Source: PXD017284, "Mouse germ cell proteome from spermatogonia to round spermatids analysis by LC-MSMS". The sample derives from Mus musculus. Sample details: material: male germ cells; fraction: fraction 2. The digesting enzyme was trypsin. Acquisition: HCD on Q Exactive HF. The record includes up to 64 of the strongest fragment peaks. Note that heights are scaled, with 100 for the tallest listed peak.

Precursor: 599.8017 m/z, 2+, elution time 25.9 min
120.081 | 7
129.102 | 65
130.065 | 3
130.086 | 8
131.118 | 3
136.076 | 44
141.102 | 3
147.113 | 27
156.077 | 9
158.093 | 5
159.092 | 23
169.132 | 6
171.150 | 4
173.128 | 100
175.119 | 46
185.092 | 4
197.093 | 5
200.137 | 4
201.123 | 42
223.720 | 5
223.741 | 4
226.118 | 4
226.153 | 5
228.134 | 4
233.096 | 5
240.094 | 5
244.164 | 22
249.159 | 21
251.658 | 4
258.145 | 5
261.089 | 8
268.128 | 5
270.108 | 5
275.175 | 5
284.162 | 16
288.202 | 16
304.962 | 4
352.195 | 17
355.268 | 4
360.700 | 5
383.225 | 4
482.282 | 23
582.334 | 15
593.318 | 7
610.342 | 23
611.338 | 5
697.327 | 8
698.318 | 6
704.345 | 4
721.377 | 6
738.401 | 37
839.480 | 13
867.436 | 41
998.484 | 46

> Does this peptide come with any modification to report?
No, none to report.

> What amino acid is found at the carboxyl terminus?
R, that is, arginine.

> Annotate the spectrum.
173.128 -> a2, 175.119 -> y1, 998.484 -> y8, 201.123 -> b2, 867.436 -> y7, 738.401 -> y6, 482.282 -> y4, 610.342 -> y5, 288.202 -> y2, 261.089 -> internal ME, 593.318 -> y5-NH3, 721.377 -> y6-NH3, 233.096 -> internal ME-CO, 158.093 -> y1-NH3

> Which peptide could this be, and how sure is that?
1. SLMEQQGHLR, 99%

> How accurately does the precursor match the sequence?
Theory gives m/z 599.8035; the error is then -3.0 ppm.

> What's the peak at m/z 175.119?
m/z 175.119 is identified as y1, representing the last residue (R), charge 1+.

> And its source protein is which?
Pericentrin (Pcnt, P48725), residues 563 to 572.

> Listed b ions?
b2.